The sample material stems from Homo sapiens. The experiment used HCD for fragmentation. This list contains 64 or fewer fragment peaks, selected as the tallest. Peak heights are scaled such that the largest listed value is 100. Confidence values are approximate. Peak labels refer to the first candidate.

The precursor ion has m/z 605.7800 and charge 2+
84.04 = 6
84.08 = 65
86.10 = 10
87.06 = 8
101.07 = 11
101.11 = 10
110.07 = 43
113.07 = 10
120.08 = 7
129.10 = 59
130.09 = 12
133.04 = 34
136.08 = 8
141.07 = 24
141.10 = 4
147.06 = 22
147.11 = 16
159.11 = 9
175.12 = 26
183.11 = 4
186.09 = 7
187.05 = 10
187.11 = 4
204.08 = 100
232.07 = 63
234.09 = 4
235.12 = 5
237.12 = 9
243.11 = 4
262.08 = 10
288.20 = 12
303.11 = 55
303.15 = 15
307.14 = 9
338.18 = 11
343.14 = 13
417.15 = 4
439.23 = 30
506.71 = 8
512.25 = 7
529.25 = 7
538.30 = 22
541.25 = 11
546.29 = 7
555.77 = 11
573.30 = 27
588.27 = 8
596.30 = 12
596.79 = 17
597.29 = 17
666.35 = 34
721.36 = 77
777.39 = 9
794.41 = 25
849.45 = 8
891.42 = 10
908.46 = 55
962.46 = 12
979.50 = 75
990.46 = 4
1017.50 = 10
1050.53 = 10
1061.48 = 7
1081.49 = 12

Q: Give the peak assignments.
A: 84.04 (imm. Q-NH3), 87.06 (imm. N), 101.07 (imm. Q), 133.04 (a1+), 136.08 (imm. Y), 175.12 (y1+), 186.09 (int AN), 204.08 (a2+), 232.07 (b2+), 243.11 (int NQ), 303.11 (b3+), 338.18 (y2+), 417.15 (b4+), 439.23 (y3+), 538.30 (y4+), 666.35 (y5+), 777.39 (y6-NH3+), 794.41 (y6+), 891.42 (y7-NH3+), 908.46 (y7+), 962.46 (y8-NH3+), 979.50 (y8+), 1050.53 (y9+)

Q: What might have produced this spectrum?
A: C[+57.0215]AANQQVTYR (prob. 0.90)

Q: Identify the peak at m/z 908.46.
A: m/z 908.46 is due to y7+, that is, the last 7 residues (NQQVTYR), charge 1+.

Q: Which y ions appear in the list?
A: y1, y2, y3, y4, y5, y6, y7, y8 and y9.

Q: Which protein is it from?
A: Desmoglein-1 (DSG1, Q02413), residues 77 to 86.

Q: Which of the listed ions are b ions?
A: b2, b3 and b4.